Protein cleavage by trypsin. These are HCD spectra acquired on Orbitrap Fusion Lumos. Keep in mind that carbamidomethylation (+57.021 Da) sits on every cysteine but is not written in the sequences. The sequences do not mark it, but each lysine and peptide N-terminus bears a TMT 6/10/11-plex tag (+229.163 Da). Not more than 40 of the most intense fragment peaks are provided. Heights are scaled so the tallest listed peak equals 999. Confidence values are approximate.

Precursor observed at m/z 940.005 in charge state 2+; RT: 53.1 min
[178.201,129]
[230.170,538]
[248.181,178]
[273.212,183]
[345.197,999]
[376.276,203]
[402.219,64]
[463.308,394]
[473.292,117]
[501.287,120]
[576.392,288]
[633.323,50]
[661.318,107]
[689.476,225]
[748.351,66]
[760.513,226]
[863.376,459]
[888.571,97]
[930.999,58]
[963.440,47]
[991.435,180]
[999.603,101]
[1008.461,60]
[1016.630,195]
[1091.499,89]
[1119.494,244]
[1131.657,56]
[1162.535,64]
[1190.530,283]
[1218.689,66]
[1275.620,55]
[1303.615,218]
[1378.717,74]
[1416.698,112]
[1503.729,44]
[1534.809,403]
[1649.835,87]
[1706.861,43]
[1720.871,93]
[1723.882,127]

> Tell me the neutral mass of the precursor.
Taking the proton mass 1.00728 off the m/z and then multiplying by 2 gives 1877.995 Da.

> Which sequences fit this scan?
N[Deamidated]GVCSDQQALLSK, near certain

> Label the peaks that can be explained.
y1 = 376.276, y2 = 463.308, y3 = 576.392, y4 = 689.476, y5 = 760.513, y6 = 888.571, y7 = 1016.630, y8 = 1131.657, y9 = 1218.689, y10 = 1378.717, y12 = 1534.809, b1 = 345.197, b2 = 402.219, b3 = 501.287, b4 = 661.318, b5 = 748.351, b6 = 863.376, b7 = 991.435, b8 = 1119.494, b9 = 1190.530, b10 = 1303.615, b11 = 1416.698, b12 = 1503.729, y7-NH3 = 999.603, a3 = 473.292, a4 = 633.323, a7 = 963.440, a8 = 1091.499, a9 = 1162.535, a10 = 1275.620, parent-H2O++ = 930.999, cleaved tag = 230.170

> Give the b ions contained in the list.
b1, b2, b3, b4, b5, b6, b7, b8, b9, b10, b11 and b12.

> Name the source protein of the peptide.
Ethanolamine-phosphate phospho-lyase (Etnppl, Q8BWU8), residues 483 to 495.